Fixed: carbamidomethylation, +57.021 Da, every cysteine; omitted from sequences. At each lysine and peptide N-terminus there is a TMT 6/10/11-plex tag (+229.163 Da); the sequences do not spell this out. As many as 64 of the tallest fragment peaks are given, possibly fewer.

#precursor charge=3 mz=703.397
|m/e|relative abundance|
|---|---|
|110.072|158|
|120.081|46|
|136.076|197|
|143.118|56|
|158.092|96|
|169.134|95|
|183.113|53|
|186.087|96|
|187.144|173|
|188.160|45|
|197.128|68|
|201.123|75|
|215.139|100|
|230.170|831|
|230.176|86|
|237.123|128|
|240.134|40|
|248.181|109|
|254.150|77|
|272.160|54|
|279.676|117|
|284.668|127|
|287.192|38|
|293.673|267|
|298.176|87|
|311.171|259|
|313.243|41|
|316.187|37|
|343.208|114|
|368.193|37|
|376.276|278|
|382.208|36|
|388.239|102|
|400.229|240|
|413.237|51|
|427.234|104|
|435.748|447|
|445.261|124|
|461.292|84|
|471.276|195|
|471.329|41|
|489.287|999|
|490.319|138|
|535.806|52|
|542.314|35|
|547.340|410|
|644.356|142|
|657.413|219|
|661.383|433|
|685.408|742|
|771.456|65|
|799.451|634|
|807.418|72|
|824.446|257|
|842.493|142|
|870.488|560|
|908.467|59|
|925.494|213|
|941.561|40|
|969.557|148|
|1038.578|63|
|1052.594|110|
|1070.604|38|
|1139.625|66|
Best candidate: GTTPVNAVTLTYNGNK
Conf.: 0.99
Chemical formula: C87[13C]8H156N22[15N]2O29
Matched intensity: 78%
Bonds covered: 14 of 15
Protein: Sucrase-isomaltase, intestinal (SI, P14410)
Species: Homo sapiens
Measured neutral mass: 2107.169 Da
Peak labels:
imm. Y 136.08
int. NA-28 158.09
int. PV-28 169.13
int. VT-18 183.11
int. NA 186.09
int. TL-28 187.14
int. PV 197.13
int. VT 201.12
int. TL 215.14
whole tag 230.17
int. AVT-18 254.15
int. AVT 272.16
b1 287.19
int. TPV 298.18
int. PVN 311.17
int. TLT 316.19
y1 376.28
int. PVNA 382.21
b2 388.24
a3 461.29
b3-18 471.28
b3 489.29
y2 490.32
y3 547.34
y4-17 644.36
a5 657.41
y4 661.38
b5 685.41
a6 771.46
b6 799.45
y5-17 807.42
y5 824.45
a7 842.49
b7 870.49
y6-17 908.47
y6 925.49
a8 941.56
b8 969.56
y7 1038.58
b9-18 1052.59
b9 1070.60
y8 1139.63

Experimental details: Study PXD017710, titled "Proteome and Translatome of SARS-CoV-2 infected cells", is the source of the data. The material is from Homo sapiens. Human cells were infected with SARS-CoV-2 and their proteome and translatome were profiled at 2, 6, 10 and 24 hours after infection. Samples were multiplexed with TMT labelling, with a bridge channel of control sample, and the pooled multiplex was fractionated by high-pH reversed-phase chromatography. Experimental condition: run type: fraction series; material: cells; fraction: 6. Enzyme used for proteolysis: trypsin. Fragmentation by HCD; spectra measured on Q Exactive HF.